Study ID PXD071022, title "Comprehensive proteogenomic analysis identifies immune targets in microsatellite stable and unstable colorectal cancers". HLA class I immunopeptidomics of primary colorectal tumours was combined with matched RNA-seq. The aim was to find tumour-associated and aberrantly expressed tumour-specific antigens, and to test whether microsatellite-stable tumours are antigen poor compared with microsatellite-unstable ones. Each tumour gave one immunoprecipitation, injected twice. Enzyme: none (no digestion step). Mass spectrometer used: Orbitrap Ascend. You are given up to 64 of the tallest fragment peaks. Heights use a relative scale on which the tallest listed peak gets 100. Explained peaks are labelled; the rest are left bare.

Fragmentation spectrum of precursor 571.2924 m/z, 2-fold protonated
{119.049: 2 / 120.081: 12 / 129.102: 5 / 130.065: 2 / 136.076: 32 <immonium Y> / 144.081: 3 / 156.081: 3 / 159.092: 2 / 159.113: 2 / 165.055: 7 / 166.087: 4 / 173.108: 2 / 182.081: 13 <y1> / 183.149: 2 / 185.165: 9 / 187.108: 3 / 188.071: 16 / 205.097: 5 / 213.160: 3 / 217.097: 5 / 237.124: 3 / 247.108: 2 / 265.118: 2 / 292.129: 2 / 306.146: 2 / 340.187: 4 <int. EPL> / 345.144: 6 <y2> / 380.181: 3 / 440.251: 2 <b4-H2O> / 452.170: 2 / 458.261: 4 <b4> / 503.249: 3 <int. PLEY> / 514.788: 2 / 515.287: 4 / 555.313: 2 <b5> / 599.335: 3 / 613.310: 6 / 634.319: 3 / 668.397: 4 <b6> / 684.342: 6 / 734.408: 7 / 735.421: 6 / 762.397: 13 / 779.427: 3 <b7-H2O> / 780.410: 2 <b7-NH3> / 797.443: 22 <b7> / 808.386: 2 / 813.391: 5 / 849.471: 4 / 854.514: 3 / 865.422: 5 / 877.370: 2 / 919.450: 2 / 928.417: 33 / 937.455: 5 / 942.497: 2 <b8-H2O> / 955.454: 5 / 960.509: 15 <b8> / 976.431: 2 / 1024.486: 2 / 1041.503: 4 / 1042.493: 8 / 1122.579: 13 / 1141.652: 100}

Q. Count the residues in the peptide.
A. Length: 9 residues.

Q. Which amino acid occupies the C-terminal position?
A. Residue: tyrosine (Y).

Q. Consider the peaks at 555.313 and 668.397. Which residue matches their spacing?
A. Observed difference: 113.084. Matching residue: leucine or isoleucine (L/I). Residue mass: 113.084.

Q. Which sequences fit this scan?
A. KTVEPLEYY 99%